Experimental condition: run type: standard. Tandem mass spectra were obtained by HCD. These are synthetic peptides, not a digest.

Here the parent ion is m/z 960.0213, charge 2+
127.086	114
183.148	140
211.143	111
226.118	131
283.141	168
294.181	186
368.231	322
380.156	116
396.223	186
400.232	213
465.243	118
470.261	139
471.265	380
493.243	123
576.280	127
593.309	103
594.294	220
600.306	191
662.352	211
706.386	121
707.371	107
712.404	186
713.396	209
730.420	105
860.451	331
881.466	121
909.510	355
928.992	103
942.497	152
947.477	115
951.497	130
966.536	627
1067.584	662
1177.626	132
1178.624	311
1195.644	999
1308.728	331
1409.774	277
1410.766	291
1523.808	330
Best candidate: GPAGLNTIQTGPVLEAGPAR (very strong)
Calculated monoisotopic mass: 1918.0272 Da | Intensity explained: 76% | Bond coverage: 13 of 19 | Order taken from the database: G1-A3, P12-V13, G17-R20
Marked peaks:
- 127.09: a2
- 226.12: b3
- 283.14: b4
- 368.23: a5
- 396.22: b5
- 400.23: y4
- 471.27: y5
- 493.24: b6-NH3
- 593.31: b7-H2O
- 594.29: b7-NH3
- 600.31: y6
- 706.39: b8-H2O
- 707.37: b8-NH3
- 713.40: y7
- 909.51: y9
- 951.50: prec-NH3++
- 966.54: y10
- 1067.58: y11
- 1177.63: y12-H2O
- 1178.62: y12-NH3
- 1195.64: y12
- 1308.73: y13
- 1409.77: y14
- 1410.77: y14 M+1
- 1523.81: y15